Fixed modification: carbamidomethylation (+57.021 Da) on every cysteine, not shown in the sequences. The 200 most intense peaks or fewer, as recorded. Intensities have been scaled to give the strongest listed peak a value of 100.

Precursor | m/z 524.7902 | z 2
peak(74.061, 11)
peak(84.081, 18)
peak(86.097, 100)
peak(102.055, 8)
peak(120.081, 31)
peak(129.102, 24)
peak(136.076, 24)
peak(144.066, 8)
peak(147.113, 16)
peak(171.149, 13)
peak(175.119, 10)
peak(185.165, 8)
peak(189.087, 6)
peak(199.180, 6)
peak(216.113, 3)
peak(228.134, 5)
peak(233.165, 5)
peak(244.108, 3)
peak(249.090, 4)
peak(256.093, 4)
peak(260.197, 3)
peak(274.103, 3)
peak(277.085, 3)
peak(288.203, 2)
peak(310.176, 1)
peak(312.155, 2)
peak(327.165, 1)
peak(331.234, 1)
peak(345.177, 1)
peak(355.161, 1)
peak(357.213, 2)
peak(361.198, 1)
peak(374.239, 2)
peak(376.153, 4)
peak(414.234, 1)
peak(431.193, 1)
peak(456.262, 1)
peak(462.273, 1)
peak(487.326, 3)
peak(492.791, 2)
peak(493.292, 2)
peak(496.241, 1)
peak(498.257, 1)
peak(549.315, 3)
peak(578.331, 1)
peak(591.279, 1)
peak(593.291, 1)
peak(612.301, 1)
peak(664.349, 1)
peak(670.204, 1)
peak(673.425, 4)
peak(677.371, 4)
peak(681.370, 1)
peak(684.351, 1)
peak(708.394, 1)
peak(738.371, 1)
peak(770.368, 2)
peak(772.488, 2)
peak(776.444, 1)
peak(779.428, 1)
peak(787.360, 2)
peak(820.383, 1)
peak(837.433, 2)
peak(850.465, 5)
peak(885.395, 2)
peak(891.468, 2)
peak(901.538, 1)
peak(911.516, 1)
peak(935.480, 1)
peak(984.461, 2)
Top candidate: M[Oxidation]EVSVLNIK 0.99
Modified residues: oxidation on M1
Chemical formula: C45H81N11O15S
Precursor error: +2.3 ppm
Observed mass: 1047.566 Da
Residues the ladder does not order: S4-V5
Assignments: 84.081 = immonium K-NH3, 86.097 = immonium L/I, 102.055 = immonium E, 129.102 = y1-H2O, 147.113 = y1, 249.090 = a2, 260.197 = y2, 277.085 = b2, 312.155 = b3-CH4SO, 357.213 = y3-NH3, 374.239 = y3, 376.153 = b3, 414.234 = SVLN internal, 487.326 = y4, 492.791 = precursor-CH4SO^2+, 493.292 = precursor-CH4SO^2+ isotope, 498.257 = b5-CH4SO, 673.425 = y6, 772.488 = y7, 901.538 = y8

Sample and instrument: Proteins were proteolysed with trypsin. The mass spectrometer was Q Exactive HF.